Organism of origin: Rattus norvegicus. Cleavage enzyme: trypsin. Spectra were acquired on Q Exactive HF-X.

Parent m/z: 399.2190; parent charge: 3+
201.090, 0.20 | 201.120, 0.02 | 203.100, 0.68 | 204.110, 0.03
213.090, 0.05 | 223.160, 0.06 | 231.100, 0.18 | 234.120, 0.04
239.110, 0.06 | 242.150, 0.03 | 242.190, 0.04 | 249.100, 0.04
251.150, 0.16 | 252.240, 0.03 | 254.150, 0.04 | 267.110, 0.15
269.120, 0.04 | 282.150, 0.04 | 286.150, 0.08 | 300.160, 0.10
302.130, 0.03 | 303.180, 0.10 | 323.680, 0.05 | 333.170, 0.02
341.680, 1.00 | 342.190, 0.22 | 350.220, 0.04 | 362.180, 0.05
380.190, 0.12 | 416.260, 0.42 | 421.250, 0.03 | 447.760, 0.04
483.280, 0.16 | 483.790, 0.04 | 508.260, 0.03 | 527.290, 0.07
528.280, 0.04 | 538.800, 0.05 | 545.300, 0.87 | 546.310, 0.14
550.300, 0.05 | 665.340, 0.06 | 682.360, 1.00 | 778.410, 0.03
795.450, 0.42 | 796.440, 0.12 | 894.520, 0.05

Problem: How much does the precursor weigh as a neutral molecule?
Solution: Neutral mass: 1194.635 Da; formula: (m/z − 1.00728) × 3.

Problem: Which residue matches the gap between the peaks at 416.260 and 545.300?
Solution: A difference of 129.040 is observed; it matches glutamate (E), residue mass 129.043.

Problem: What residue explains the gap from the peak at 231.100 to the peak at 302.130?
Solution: Measured gap 71.030 versus residue mass 71.037: a match to alanine (A).

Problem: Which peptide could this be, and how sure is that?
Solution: TEAVIHEIQR (prob. 0.99)

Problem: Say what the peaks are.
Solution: 682.360: y5, 341.680: y5++, 545.300: y4, 203.100: a2, 795.450: y6, 416.260: y3, 231.100: b2, 251.150: int IH, 483.280: y8++, 267.110: int HE, 380.190: int IHE, 303.180: y2, 286.150: y2-NH3, 527.290: y4-H2O, 665.340: y5-NH3, 894.520: y7, 362.180: int IHE-H2O, 538.800: y9-H2O++, 213.090: b2-H2O, 447.760: y7++, 350.220: int VIH, 528.280: y4-NH3, 302.130: b3, 778.410: y6-NH3, 242.150: int IQ, 333.170: y5-NH3++

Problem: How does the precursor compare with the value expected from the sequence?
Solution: The theoretical value, m/z 399.2192, yields a relative error of -0.4 ppm.

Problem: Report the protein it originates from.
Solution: Cytochrome P450 2B3 (Cyp2b3, P13107), residues 349 to 358 (shared; other genes: 3).

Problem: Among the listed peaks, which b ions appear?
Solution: b2 and b3.

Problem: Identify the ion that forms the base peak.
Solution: Peak at m/z 682.360, assigned y5: the last 5 residues (HEIQR), charge 1+.